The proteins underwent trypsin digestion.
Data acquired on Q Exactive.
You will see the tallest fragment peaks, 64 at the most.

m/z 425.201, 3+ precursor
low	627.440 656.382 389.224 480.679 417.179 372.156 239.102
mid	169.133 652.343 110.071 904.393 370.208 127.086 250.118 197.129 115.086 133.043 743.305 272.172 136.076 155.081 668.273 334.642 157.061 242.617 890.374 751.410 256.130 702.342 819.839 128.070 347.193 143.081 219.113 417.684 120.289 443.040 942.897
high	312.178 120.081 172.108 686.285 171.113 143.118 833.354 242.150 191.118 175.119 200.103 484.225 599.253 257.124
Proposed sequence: [Carbamidomethyl]-AAGLAFSDGDHR
Match probability: 70%
Next best: another sequence or form [30%]
Peaks accounted for:
110.071  imm. H
120.081  imm. F
143.118  internal GL-CO
171.113  internal GL
172.108  a2
175.119  y1
191.118  internal AF-CO
200.103  b2
219.113  internal AF
242.150  internal AGL
242.617  y4^2
257.124  b3
312.178  y2
334.642  y6-H2O^2
370.208  b4
417.179  y7^2
484.225  y4
599.253  y5
668.273  y6-H2O
686.285  y6
833.354  y7
904.393  y8